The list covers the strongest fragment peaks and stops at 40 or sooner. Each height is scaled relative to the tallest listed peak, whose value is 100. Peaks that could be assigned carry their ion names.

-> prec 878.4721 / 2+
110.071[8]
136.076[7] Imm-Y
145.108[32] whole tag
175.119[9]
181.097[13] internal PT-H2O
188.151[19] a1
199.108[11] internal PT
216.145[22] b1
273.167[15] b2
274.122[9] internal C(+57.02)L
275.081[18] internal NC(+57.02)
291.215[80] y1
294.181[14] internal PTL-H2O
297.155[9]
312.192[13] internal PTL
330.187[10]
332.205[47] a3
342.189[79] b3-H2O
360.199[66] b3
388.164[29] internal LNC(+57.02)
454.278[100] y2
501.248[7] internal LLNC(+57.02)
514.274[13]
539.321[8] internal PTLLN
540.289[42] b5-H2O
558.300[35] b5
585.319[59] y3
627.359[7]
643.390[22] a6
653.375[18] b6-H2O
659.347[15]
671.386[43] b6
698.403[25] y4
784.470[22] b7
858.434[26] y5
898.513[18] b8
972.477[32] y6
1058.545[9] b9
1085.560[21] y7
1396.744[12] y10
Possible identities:
1) (+144.10)-AGSPTLLNC(+57.02)LMYK(+144.10) (99%)
Molecular formula: C72[13C]6H130N18[15N]2O21S2
Calculated monoisotopic mass: 1754.9303 Da
Mass error: -0.4 ppm
Intensity explained: 93%
Cleavages seen: 11 of 12
From protein: Dolichyl-diphosphooligosaccharide--protein glycosyltransferase subunit STT3B (Stt3b, Q3TDQ1)
Protein's organism: Mus musculus
Observed mass: 1754.930 Da
Order not shown by the fragments: P4-T5

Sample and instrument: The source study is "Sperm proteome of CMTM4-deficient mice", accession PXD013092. Organism of origin: Mus musculus. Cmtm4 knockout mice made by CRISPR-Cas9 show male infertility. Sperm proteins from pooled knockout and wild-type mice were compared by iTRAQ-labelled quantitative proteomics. Conditions of this sample: material: sperm; itraq mix: Cmtm4 knockout and wild type. enzyme=trypsin. Instrument used: Q Exactive.